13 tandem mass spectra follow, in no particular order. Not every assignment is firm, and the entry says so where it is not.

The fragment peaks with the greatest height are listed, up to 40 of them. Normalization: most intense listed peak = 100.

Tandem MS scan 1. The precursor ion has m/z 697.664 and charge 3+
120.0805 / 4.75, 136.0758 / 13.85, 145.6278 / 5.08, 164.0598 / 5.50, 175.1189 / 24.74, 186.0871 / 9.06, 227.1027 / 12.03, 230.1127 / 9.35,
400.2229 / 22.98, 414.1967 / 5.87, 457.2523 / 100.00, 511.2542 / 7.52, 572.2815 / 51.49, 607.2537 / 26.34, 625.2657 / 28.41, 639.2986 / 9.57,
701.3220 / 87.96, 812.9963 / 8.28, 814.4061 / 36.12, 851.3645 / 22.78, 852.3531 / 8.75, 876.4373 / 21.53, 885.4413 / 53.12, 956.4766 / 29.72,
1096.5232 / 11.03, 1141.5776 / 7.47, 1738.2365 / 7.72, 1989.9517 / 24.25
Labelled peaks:
120.0805  imm. F
175.1189  y1
186.0871  int GQ
227.1027  int PE
230.1127  b2
400.2229  y3
414.1967  b4-CH4SO
457.2523  y4
511.2542  int PEVGQ
572.2815  y5
607.2537  b5-H2O
625.2657  b5
701.3220  y6
814.4061  y7
851.3645  b7
885.4413  y8
956.4766  y9
1141.5776  y11
1989.9517  y18
Sequence: TQM(ox)TFPEVGQAALEN(deam)GPQR, secure, 99%

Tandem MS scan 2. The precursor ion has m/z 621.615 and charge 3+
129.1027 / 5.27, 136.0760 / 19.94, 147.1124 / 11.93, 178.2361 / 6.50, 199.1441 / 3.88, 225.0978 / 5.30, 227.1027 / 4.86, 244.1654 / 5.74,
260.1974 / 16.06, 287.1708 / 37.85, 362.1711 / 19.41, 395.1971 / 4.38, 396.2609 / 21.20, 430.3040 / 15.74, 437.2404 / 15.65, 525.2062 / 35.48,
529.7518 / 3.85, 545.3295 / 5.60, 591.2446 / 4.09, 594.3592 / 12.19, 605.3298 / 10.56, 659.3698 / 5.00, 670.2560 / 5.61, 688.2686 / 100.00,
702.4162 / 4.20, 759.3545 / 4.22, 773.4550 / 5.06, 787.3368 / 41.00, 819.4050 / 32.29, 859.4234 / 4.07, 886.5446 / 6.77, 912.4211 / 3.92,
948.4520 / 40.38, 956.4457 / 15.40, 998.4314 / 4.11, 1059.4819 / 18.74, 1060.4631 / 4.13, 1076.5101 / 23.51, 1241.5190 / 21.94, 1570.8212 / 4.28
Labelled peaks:
129.1027  y1-H2O
136.0760  imm. Y
147.1124  y1
225.0978  b2
260.1974  y2
430.3040  y4
525.2062  b5
529.7518  y9-H2O 2+
545.3295  y5
659.3698  y6
670.2560  b6-H2O
688.2686  b6
787.3368  b7
819.4050  y7
948.4520  y8
1059.4819  y9-NH3
1076.5101  y9
Sequence: HSQGDYVQEC(cam)NN(deam)GLIK, secure, 98%

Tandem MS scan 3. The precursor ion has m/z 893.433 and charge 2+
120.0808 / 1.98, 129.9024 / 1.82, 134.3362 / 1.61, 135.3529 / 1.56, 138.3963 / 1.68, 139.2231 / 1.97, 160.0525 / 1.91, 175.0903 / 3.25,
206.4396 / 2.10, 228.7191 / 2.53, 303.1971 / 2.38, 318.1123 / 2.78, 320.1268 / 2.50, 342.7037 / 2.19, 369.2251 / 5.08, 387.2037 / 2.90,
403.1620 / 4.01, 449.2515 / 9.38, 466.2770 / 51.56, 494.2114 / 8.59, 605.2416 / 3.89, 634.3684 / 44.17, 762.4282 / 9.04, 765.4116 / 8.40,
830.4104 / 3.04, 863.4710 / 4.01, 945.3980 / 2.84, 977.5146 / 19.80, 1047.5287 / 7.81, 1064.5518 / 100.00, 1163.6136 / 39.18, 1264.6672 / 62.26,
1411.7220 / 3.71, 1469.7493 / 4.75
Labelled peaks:
120.0808  imm. F
175.0903  a2
318.1123  b3
320.1268  int N(deam)GF
369.2251  y3
449.2515  y4-NH3
466.2770  y4
605.2416  b6-H2O
634.3684  y6
762.4282  y7
863.4710  y8
977.5146  y9
1047.5287  y10-NH3
1064.5518  y10
1163.6136  y11
1264.6672  y12
1411.7220  y13
Sequence: MAN(deam)GFTVSNTQPAPPPR, probable, 90%

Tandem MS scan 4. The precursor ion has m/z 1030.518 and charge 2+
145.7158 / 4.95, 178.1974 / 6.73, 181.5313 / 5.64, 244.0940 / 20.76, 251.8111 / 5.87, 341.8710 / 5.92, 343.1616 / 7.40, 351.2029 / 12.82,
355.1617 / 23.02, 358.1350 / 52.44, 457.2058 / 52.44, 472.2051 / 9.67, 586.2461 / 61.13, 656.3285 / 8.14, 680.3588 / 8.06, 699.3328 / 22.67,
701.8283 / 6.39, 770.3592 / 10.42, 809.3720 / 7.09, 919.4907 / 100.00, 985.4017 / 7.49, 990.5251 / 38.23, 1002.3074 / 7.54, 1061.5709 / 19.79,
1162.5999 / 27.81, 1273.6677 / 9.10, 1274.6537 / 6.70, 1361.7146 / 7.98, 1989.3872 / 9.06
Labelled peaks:
244.0940  int GGE
343.1616  int GGEV
351.2029  y3
355.1617  int PAAD
358.1350  b4
457.2058  b5
586.2461  b6
680.3588  y6
699.3328  b7
770.3592  b8
919.4907  y9
990.5251  y10
1061.5709  y11
1162.5999  y12
1273.6677  y13-NH3
1361.7146  y14
Sequence: (carb)-AGGEVELAQTAAPAADTIFGK, probable, 90%

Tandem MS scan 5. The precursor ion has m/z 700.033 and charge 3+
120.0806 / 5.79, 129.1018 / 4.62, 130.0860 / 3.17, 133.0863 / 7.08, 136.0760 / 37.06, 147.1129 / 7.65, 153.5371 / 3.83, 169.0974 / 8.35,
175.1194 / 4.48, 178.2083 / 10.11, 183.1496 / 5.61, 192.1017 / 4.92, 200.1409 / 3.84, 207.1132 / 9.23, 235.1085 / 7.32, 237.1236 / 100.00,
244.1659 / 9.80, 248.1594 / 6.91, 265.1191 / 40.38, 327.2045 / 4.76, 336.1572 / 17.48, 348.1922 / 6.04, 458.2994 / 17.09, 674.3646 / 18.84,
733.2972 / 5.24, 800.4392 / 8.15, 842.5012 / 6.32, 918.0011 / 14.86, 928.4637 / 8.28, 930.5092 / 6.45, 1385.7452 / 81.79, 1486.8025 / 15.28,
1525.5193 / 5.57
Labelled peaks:
129.1018  y1-H2O
130.0860  y1-NH3
136.0760  imm. Y
147.1129  y1
207.1132  int YA-CO
235.1085  int YA
237.1236  a2
248.1594  y2
265.1191  b2
336.1572  b3
348.1922  int AYL
458.2994  y4
800.4392  y13 2+
842.5012  y7
1385.7452  y11
1486.8025  y12
Sequence: TYAYLTPDLW(diox)RDIPLTK, probable, 85%

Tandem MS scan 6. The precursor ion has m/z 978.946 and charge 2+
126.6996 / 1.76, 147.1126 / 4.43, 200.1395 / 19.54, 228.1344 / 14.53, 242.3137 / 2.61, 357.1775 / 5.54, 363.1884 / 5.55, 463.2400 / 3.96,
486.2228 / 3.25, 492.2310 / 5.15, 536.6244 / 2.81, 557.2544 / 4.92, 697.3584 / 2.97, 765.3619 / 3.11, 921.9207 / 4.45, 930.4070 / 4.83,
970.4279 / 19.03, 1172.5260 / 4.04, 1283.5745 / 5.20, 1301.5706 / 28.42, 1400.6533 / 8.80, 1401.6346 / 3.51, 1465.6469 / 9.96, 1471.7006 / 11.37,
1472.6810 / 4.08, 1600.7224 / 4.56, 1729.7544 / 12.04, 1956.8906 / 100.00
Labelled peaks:
147.1126  y1
200.1395  a2
228.1344  b2
357.1775  b3
363.1884  y3
486.2228  b4
492.2310  y4
557.2544  b5
921.9207  y16 2+
930.4070  y8
970.4279  p-NH3 2+
1172.5260  y10
1283.5745  y11-H2O
1301.5706  y11
1400.6533  y12
1465.6469  b13
1471.7006  y13
1600.7224  y14
1729.7544  y15
1956.8906  p
Sequence: NLEEAVEELSLTDESEK with a sodium ion in place of a proton (+21.982 Da) (unlocalised), probable, 90%

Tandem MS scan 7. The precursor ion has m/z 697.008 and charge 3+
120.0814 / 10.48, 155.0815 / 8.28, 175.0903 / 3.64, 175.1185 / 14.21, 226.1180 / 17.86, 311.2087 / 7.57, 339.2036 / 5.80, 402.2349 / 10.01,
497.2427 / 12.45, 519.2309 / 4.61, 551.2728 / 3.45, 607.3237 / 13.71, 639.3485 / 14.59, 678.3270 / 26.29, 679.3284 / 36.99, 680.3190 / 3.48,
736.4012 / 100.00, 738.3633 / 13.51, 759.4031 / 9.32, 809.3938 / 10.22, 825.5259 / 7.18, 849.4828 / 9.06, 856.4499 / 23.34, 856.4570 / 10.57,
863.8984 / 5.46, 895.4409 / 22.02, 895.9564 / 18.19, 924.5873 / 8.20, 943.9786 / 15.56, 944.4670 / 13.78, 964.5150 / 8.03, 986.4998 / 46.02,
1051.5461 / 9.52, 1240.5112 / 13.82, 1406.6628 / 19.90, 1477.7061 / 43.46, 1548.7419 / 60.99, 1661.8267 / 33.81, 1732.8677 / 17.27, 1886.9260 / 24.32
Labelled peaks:
175.1185  y1
607.3237  b5
639.3485  y5
736.4012  y6
738.3633  b6
809.3938  b7
849.4828  y7
964.5150  y8
1051.5461  y9
Sequence: LHENLMANNSDLPSYITR picked at isotope +1, probable, 90%

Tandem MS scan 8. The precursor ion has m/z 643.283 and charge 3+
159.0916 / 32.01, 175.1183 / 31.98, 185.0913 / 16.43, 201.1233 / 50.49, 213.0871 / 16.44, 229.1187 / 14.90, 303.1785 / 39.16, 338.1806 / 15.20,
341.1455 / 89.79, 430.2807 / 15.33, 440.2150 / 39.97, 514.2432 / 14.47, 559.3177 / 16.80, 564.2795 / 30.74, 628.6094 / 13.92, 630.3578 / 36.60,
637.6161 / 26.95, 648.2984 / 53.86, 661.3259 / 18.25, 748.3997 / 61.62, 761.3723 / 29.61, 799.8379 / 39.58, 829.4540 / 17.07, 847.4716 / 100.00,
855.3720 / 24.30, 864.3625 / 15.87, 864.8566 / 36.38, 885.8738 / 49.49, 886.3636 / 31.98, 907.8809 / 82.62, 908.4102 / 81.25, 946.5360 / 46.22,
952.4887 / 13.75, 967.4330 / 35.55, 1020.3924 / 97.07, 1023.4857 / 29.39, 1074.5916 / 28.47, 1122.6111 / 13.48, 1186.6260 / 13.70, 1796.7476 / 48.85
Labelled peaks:
175.1183  y1
201.1233  b2
303.1785  y2
637.6161  p-NH3 3+
648.2984  y5
761.3723  y6
799.8379  y13 2+
855.3720  y14-H2O 2+
864.3625  y14 2+
907.8809  y15 2+
1020.3924  b9
1023.4857  y8
1796.7476  y15-H2O
Sequence: LSEGETLHDFISEEQR, carrying a calcium ion in place of two protons (+37.947 Da) at an undetermined site, probable, 90%

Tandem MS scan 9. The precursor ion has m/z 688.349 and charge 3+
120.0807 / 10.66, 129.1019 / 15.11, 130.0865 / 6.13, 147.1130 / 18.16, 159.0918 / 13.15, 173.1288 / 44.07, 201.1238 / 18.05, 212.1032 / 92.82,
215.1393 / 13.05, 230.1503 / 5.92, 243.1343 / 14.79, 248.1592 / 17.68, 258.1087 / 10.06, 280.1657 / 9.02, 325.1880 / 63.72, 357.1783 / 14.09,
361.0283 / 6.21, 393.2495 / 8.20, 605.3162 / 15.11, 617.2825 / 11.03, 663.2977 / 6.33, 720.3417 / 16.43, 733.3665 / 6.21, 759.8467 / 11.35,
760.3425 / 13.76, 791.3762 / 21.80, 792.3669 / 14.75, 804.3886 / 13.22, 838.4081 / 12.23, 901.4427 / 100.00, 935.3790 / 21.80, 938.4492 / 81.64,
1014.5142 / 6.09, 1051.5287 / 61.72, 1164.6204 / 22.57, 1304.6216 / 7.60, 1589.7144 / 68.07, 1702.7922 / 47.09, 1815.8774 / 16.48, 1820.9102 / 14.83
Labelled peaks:
129.1019  y1-H2O
130.0865  y1-NH3
147.1130  y1
215.1393  a2
230.1503  y2-H2O
243.1343  b2
248.1592  y2
258.1087  int GEA
357.1783  b3
733.3665  y14 2+
935.3790  b8
1589.7144  b15
1702.7922  b16
1815.8774  b17
1820.9102  y17
Sequence: LENLQPSDLGQVGEAIITK, carrying a calcium ion in place of two protons (+37.947 Da) at an undetermined site, uncertain, 40%

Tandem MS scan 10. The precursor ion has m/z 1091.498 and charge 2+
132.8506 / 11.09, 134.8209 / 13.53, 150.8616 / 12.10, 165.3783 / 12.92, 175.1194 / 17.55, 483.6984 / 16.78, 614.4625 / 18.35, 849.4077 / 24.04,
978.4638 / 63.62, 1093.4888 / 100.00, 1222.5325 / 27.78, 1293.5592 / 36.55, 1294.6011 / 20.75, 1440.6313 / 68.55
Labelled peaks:
175.1194  y1
849.4077  y7
978.4638  y8
1093.4888  y9
1222.5325  y10
1293.5592  y11
1440.6313  y12
Sequence: AMLSGPGQFAEN(deam)EANEVNFR, probable, 90%

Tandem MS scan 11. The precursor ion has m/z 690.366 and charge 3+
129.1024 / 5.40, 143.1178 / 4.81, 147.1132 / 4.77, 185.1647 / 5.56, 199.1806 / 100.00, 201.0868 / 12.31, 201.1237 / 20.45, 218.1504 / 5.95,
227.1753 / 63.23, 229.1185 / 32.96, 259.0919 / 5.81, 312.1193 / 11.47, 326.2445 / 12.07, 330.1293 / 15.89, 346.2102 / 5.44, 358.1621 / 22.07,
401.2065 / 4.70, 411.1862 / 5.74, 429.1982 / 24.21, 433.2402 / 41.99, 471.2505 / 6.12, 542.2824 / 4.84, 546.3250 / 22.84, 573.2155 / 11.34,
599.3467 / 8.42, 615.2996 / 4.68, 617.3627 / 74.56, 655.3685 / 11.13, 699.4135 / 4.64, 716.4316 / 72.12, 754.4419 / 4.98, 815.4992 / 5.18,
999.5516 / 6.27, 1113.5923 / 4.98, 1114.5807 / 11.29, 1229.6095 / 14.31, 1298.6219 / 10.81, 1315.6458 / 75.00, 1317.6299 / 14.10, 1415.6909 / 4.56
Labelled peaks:
129.1024  y1-H2O
147.1132  y1
199.1806  a2
201.0868  int EA
201.1237  y2-NH3
218.1504  y2
227.1753  b2
229.1185  int VE
259.0919  int EE
312.1193  int EEA-H2O
326.2445  b3
330.1293  int EEA
346.2102  y3
358.1621  int VEE
429.1982  int VEEA
433.2402  y4
546.3250  y5
599.3467  y6-H2O
617.3627  y6
655.3685  b6
716.4316  y7
754.4419  b7
815.4992  y8
999.5516  y10-NH3
1113.5923  y11
1298.6219  y13-NH3
1315.6458  y13
Sequence: LIVEEAVSDD(-h2o)NSVVALSQAK, uncertain, 45%; else LIVEEAVSD(-h2o)DNSVVALSQAK, outside chance, 20%; else LIVEEAVS(-h2o)DDNSVVALSQAK, outside chance, 10%; else LIVEEAVSDDNS(-h2o)VVALSQAK, outside chance, 10%

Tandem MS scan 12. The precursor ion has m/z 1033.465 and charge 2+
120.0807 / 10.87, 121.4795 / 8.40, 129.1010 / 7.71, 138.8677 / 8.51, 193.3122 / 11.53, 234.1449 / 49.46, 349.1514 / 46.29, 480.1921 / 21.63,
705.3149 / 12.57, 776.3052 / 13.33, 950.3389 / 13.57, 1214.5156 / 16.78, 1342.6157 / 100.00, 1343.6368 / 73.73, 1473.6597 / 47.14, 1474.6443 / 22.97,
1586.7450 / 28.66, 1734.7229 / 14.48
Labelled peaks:
120.0807  imm. F
129.1010  y1-H2O
234.1449  y2
349.1514  b3
480.1921  b4
1342.6157  y12
1473.6597  y13
1586.7450  y14
Sequence: FSNMLMPIFDEAADEVSK plus a sodium ion in place of a proton (+21.982 Da), site not determined, uncertain, 40%

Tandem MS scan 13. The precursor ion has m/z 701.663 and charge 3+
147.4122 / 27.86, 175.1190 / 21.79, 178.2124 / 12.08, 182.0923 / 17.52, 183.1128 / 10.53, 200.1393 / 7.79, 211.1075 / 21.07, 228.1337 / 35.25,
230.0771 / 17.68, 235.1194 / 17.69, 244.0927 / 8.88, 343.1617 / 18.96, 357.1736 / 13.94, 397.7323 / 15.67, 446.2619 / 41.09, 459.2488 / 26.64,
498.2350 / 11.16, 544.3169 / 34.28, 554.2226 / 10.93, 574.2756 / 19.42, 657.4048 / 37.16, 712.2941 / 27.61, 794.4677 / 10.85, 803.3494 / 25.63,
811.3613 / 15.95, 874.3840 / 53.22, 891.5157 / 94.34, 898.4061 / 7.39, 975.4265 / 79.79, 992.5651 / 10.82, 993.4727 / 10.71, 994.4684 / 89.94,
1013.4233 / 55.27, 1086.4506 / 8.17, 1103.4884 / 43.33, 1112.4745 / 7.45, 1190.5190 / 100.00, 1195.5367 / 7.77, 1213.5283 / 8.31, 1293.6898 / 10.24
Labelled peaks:
175.1190  y1
200.1393  a2
211.1075  b2-NH3
228.1337  b2
230.0771  int DN
244.0927  int NE
343.1617  int IDN
357.1736  b3
459.2488  y3
574.2756  y4
803.3494  y6
874.3840  y7
975.4265  y8
1086.4506  y9-NH3
1103.4884  y9
1190.5190  y10
Sequence: LNETIDNLSQTANN(deam)DHFR, favoured, 75%; else LNETIDNLSQTAN(deam)NDHFR, outside chance, 25%

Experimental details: Organisms in this study: Spodoptera frugiperda and Trichoplusia ni. The digest was prepared with trypsin. These are deconvoluted peaks, so an ion of higher charge, the precursor included, can appear at its 1+ m/z.